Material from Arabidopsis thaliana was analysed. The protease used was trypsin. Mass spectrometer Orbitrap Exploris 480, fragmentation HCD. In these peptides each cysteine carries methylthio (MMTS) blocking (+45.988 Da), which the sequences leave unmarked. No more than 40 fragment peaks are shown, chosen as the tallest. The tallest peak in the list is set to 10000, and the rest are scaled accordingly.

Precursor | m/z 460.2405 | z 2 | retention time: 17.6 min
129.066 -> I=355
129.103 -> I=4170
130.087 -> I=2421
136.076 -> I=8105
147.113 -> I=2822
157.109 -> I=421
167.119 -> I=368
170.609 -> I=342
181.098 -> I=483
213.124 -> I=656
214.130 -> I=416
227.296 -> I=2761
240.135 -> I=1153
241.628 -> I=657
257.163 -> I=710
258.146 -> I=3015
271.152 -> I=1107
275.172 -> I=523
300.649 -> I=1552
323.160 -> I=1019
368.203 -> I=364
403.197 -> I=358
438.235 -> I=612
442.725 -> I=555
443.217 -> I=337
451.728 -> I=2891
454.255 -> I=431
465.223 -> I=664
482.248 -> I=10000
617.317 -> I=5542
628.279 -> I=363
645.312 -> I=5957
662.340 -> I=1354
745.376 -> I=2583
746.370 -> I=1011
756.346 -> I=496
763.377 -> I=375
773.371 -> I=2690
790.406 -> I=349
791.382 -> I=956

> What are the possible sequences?
1. RGGPNYQK, confident

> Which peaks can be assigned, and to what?
y1-H2O = 129.103; y1-NH3 = 130.087; immonium Y = 136.076; y1 = 147.113; b2 = 214.130; b5++ = 241.628; y2-H2O = 257.163; y2-NH3 = 258.146; b3 = 271.152; y2 = 275.172; b6++ = 323.160; b4 = 368.203; y3 = 438.235; p-NH3++ = 451.728; a5 = 454.255; b5-NH3 = 465.223; b5 = 482.248; a6 = 617.317; b6-NH3 = 628.279; b6 = 645.312; a7 = 745.376; b7-NH3 = 756.346; y7 = 763.377; b7 = 773.371